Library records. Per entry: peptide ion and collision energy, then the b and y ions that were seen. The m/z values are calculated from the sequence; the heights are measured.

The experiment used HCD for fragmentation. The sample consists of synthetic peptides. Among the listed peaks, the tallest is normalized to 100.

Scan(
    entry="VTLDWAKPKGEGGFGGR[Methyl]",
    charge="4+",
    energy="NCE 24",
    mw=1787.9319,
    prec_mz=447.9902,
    peakList=[(201.123, 7, "b2+"), (303.178, 5, "y3+"), (450.246, 2, "y4+"), (454.242, 11, "y13+++"), (488.254, 8, "y10++"), (492.585, 13, "y14+++"), (530.279, 64, "y15+++"), (552.301, 6, "y11++"), (563.962, 100, "y16+++"), (564.289, 57, "y6+"), (587.820, 10, "y12++"), (680.860, 14, "y13++"), (738.373, 32, "y14++"), (750.353, 2, "y8+"), (794.915, 1, "y15++"), (975.501, 2, "y10+")]
)

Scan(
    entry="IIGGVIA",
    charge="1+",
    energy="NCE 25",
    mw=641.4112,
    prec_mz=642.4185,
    peakList=[(203.139, 4, "y2+"), (227.175, 3, "b2+"), (302.207, 2, "y3+"), (341.218, 7, "b4+"), (359.229, 2, "y4+"), (416.250, 11, "y5+"), (440.287, 100, "b5+"), (529.334, 2, "y6+"), (553.371, 51, "b6+")]
)

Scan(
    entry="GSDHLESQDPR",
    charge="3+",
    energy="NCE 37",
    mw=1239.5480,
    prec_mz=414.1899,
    peakList=[(136.589, 2, "y2++"), (145.061, 2, "b2+"), (175.119, 22, "y1+"), (272.172, 100, "y2+"), (387.199, 1, "y3+"), (397.147, 8, "b4+"), (510.231, 7, "b5+"), (602.289, 2, "y5+"), (639.273, 4, "b6+")]
)

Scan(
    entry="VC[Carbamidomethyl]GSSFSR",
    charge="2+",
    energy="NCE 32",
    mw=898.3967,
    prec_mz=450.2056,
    peakList=[(175.119, 7, "y1+"), (260.106, 14, "b2+"), (262.151, 4, "y2+"), (400.671, 15, "y7++"), (409.219, 6, "y3+"), (496.251, 10, "y4+"), (583.283, 15, "y5+"), (640.305, 100, "y6+"), (800.336, 48, "y7+")]
)

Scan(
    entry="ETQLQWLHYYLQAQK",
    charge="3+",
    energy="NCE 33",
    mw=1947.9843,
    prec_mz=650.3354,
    peakList=[(147.113, 38, "y1+"), (231.098, 14, "b2+"), (275.171, 25, "y2+"), (346.208, 41, "y3+"), (359.156, 13, "b3+"), (457.243, 13, "y7++"), (474.267, 26, "y4+"), (525.772, 100, "y8++"), (582.314, 33, "y9++"), (587.351, 30, "y5+"), (600.299, 4, "b5+"), (675.354, 72, "y10++"), (739.383, 39, "y11++"), (750.414, 43, "y6+"), (795.925, 70, "y12++"), (859.954, 13, "y13++"), (910.478, 4, "y14++"), (913.478, 64, "y7+"), (1050.537, 51, "y8+"), (1163.621, 16, "y9+"), (1349.700, 9, "y10+"), (1477.759, 1, "y11+")]
)

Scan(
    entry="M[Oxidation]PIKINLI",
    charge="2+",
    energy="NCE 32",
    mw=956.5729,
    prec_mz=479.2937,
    peakList=[(132.102, 100, "y1+"), (245.095, 26, "b2+"), (245.186, 49, "y2+"), (357.204, 6, "b6++"), (358.180, 38, "b3+"), (359.229, 50, "y3+"), (405.776, 14, "y7++"), (413.746, 11, "b7++"), (486.274, 9, "b4+"), (599.359, 18, "b5+"), (600.408, 32, "y5+"), (810.545, 32, "y7+"), (826.486, 22, "b7+")]
)

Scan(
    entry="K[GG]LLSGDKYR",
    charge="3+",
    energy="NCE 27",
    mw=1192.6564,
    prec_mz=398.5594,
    peakList=[(175.119, 10, "y1+"), (233.642, 12, "y3++"), (291.156, 3, "y4++"), (319.666, 12, "y5++"), (338.182, 23, "y2+"), (356.229, 5, "b2+"), (363.182, 50, "y6++"), (419.725, 100, "y7++"), (466.277, 17, "y3+"), (469.313, 4, "b3+"), (476.267, 73, "y8++"), (581.304, 5, "y4+"), (638.326, 21, "y5+"), (725.358, 55, "y6+"), (838.442, 32, "y7+"), (951.526, 10, "y8+")]
)

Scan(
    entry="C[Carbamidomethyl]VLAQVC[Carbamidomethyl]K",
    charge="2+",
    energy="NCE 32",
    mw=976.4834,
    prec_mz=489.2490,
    peakList=[(147.113, 9, "y1+"), (260.106, 54, "b2+"), (307.143, 53, "y2+"), (373.190, 11, "b3+"), (406.212, 28, "y3+"), (444.228, 3, "b4+"), (534.270, 14, "y4+"), (572.286, 5, "b5+"), (605.308, 48, "y5+"), (718.392, 100, "y6+"), (817.460, 9, "y7+")]
)

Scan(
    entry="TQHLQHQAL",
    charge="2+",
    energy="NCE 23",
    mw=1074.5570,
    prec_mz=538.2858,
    peakList=[(132.102, 2, "y1+"), (203.139, 4, "y2+"), (230.114, 19, "b2+"), (331.198, 7, "y3+"), (367.172, 13, "b3+"), (373.191, 2, "b6++"), (423.733, 36, "y7++"), (437.220, 57, "b7++"), (468.257, 12, "y4+"), (472.738, 100, "b8++"), (480.257, 8, "b4+"), (487.762, 2, "y8++"), (596.315, 7, "y5+"), (608.315, 10, "b5+"), (709.399, 11, "y6+"), (745.374, 15, "b6+"), (846.458, 33, "y7+"), (873.433, 3, "b7+"), (944.470, 1, "b8+")]
)

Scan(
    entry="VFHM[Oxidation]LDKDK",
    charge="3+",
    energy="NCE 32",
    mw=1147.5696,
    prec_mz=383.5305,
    peakList=[(147.113, 98, "y1+"), (247.144, 10, "b2+"), (262.140, 93, "y2+"), (383.194, 5, "y6++"), (390.235, 63, "y3+"), (451.724, 100, "y7++"), (505.262, 44, "y4+"), (525.258, 41, "y8++"), (618.346, 56, "y5+"), (765.381, 73, "y6+"), (902.440, 10, "y7+")]
)